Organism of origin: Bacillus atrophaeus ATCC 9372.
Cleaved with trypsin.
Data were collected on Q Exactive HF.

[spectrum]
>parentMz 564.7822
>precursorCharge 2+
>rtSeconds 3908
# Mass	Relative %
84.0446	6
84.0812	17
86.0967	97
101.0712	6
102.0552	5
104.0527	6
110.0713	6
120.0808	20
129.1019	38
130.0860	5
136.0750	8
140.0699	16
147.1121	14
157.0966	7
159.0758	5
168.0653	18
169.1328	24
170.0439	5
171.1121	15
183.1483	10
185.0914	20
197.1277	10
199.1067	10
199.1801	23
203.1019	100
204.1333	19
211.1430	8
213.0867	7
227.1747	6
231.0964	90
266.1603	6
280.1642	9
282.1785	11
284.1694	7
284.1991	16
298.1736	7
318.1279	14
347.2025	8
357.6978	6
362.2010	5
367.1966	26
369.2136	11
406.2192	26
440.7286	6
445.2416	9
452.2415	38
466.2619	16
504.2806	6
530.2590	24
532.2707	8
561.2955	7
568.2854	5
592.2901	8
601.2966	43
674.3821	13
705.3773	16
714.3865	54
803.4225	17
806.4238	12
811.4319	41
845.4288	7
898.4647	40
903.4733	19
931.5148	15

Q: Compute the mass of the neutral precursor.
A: It comes to 1127.550 Da, via (m/z − 1.00728) × 2.

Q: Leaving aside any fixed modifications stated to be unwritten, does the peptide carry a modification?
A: No modification to report.

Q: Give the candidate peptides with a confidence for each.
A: TESPLAYYGK (99%)

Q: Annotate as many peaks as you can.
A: Imm-E-H2O at 84.0446, Imm-K-NH3 at 84.0812, Imm-L/I at 86.0967, Imm-E at 102.0552, y1-H2O at 129.1019, y1-NH3 at 130.0860, Imm-Y at 136.0750, y1 at 147.1121, internal SP-CO at 157.0966, internal PL-CO at 183.1483, internal SP at 185.0914, a2 at 203.1019, y2 at 204.1333, internal PL at 211.1430, b2-H2O at 213.0867, b2 at 231.0964, internal SPL-H2O at 280.1642, internal PLA at 282.1785, internal SPL at 298.1736, b3 at 318.1279, y3 at 367.1966, internal SPLA at 369.2136, y7^2 at 406.2192, y8-H2O^2 at 440.7286, internal PLAY at 445.2416, y4 at 530.2590, y5 at 601.2966, y6 at 714.3865, y7 at 811.4319, y8 at 898.4647
Another precursor seems to contribute: LLPTLTESQK (2+, m/z 565.33): b2 at 227.1747, y3 at 362.2010, y5 at 592.2901, y6 at 705.3773, y7 at 806.4238, y8 at 903.4733